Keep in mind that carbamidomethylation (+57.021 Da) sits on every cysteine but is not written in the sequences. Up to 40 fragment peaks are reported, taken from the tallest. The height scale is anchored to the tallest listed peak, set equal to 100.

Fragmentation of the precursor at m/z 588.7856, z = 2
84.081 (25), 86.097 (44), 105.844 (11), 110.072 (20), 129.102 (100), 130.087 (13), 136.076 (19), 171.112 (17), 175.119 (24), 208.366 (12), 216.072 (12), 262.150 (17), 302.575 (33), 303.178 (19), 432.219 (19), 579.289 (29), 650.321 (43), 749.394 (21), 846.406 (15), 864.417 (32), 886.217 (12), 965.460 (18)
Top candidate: NPTDVAFEQR
Match confidence: very high, 99%
Monoisotopic mass: 1175.5571 Da
Matched intensity: 39%
Assigned peaks:
m/z 175.119: y1
m/z 303.178: y2
m/z 432.219: y3
m/z 579.289: y4
m/z 650.321: y5
m/z 749.394: y6
m/z 846.406: y7-18
m/z 864.417: y7
m/z 965.460: y8

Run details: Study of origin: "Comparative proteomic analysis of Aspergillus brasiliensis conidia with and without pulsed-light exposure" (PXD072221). This one is from Aspergillus brasiliensis CBS 101740. Enzymatic digestion was performed using trypsin. Spectrometer: Q Exactive HF.